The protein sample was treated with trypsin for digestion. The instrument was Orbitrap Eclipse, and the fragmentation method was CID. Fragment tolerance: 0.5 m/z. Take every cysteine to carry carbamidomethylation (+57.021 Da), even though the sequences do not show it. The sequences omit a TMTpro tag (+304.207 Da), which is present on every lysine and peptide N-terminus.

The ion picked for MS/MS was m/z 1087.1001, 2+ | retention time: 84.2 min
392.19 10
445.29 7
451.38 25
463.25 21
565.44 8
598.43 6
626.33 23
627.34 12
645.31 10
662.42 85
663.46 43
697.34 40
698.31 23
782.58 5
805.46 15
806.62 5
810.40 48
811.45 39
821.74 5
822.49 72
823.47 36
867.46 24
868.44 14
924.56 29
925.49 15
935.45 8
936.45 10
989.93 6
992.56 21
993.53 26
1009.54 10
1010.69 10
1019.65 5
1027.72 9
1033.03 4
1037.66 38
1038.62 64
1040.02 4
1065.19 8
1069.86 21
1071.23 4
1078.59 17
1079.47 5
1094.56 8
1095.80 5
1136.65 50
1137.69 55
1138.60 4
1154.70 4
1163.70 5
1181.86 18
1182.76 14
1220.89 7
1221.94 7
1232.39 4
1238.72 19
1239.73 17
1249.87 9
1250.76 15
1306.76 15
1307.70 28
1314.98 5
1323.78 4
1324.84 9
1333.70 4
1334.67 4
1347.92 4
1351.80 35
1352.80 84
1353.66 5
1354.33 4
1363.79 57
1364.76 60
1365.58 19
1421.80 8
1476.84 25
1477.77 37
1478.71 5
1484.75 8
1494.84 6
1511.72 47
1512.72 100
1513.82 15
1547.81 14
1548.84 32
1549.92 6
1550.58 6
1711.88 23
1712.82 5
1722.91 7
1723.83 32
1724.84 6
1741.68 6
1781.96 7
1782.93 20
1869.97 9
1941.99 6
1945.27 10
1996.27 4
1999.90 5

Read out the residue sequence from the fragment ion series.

The 2+ precursor at m/z 1087.1001 corresponds to a neutral mass of 2172.186 Da.

Take water plus a proton (19.018) as the start and read the y series from the C-terminus:
y1 451.38: +432.36 = K(+304.21)
y2 565.44: +114.06 = N
y3 662.42: +96.98 = P
y4 822.49: +160.07 = C(+57.02)
y5 935.45: +112.96 = L/I
y6 992.56: +57.11 = G
y8 1136.65: +144.09 = a gap that may be G + S (this step gives no order)
y9 1249.87: +113.22 = L/I
y10 1306.76: +56.89 = G
y11 1363.79: +57.03 = G
y12 1476.84: +113.05 = L/I
y13 1547.81: +70.97 = A
y15 1781.96: +234.15 = a gap that may be A + Y, or F + S, or H + P, or M(+15.99) + S (this step gives no order)
From the final y ion to the whole peptide (MH+): 391.23 = S with the terminal +304.21

b ladder from the N-terminus, baseline proton = 1.007:
b1 392.19: +391.18 = S with the terminal +304.21
b2 463.25: +71.06 = A
b3 626.33: +163.08 = Y
b4 697.34: +71.01 = A
b5 810.40: +113.06 = L/I
b6 867.46: +57.06 = G
b7 924.56: +57.10 = G
b8 1037.66: +113.10 = L/I
b9 1094.56: +56.90 = G
b11 1238.72: +144.16 = a gap that may be G + S (this step gives no order)
b12 1351.80: +113.08 = L/I
b13 1511.72: +159.92 = C(+57.02)
b15 1722.91: +211.19 = a gap that may be N + P (this step gives no order)
Whole peptide (MH+, less water) minus the last b ion: 432.27 = K(+304.21)

Between the cleavages of b 1094.56 and y 992.56, by the precursor mass: 87.08 = S

The matching sequence is SAYALGGLGSGICPNK, which has a calculated mass of 2172.186 Da. Telling L from I takes more than these masses.

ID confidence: firm, 99%
Explained peaks: 451.38 -> y1, 565.44 -> y2, 662.42 -> y3, 822.49 -> y4, 935.45 -> y5, 992.56 -> y6, 1136.65 -> y8, 1249.87 -> y9, 1306.76 -> y10, 1363.79 -> y11, 1476.84 -> y12, 1547.81 -> y13, 1781.96 -> y15, 392.19 -> b1, 463.25 -> b2, 626.33 -> b3, 697.34 -> b4, 810.40 -> b5, 867.46 -> b6, 924.56 -> b7, 1037.66 -> b8, 1094.56 -> b9, 1238.72 -> b11, 1351.80 -> b12, 1511.72 -> b13, 1722.91 -> b15, 805.46 -> y4-NH3, 445.29 -> b2-H2O, 1019.65 -> b8-H2O, 1163.70 -> b10-H2O, 1333.70 -> b12-H2O, 1494.84 -> b13-NH3, 598.43 -> a3, 782.58 -> a5, 1323.78 -> a12, 627.34 -> b3 M+1, 663.46 -> y3 M+1, 698.31 -> b4 M+1, 806.62 -> y4-NH3 M+1, 823.47 -> y4 M+1, 868.44 -> b6 M+1, 925.49 -> b7 M+1, 1239.73 -> b11 M+1, 1364.76 -> y11 M+1